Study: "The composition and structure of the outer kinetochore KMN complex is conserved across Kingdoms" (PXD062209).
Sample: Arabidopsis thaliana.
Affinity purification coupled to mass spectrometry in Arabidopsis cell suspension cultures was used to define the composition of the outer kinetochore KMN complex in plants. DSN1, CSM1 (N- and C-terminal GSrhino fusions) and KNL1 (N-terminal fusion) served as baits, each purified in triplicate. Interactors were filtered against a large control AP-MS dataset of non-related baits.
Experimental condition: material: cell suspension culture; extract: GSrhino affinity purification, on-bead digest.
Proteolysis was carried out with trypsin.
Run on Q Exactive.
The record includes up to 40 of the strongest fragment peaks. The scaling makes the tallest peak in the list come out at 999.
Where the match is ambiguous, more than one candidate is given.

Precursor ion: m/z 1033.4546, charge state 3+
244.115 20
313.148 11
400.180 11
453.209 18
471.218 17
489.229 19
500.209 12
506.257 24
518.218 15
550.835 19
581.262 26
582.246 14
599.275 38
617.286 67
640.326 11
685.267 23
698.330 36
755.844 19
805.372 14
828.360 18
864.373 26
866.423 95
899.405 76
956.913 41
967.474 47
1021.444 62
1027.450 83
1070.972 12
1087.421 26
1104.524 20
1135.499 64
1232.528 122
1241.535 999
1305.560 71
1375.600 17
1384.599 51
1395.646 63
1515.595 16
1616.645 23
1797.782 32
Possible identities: {"VGSSSAQPDEVEDGMVDGSFHTPEWHAAR": 0.99}
Modifications: none | Error: -1.7 ppm | Cleavages seen: 15 of 28
Ion assignments:
* 640.326 = y5
* 866.423 = y7
* 967.474 = y8
* 1104.524 = y9
* 1395.646 = y12
* 698.330 = y12^2
* 755.844 = y13^2
* 805.372 = y14^2
* 1797.782 = y16
* 899.405 = y16^2
* 956.913 = y17^2
* 1021.444 = y18^2
* 1070.972 = y19^2
* 1135.499 = y20^2
* 1241.535 = y22^2
* 1305.560 = y23^2
* 1384.599 = y25^2
* 489.229 = b6
* 617.286 = b7
* 1232.528 = y22-H2O^2
* 1375.600 = y25-H2O^2
* 313.148 = b4-H2O
* 400.180 = b5-H2O
* 471.218 = b6-H2O
* 599.275 = b7-H2O
* 1027.450 = prec-H2O^3
* 685.267 = PDEVED internal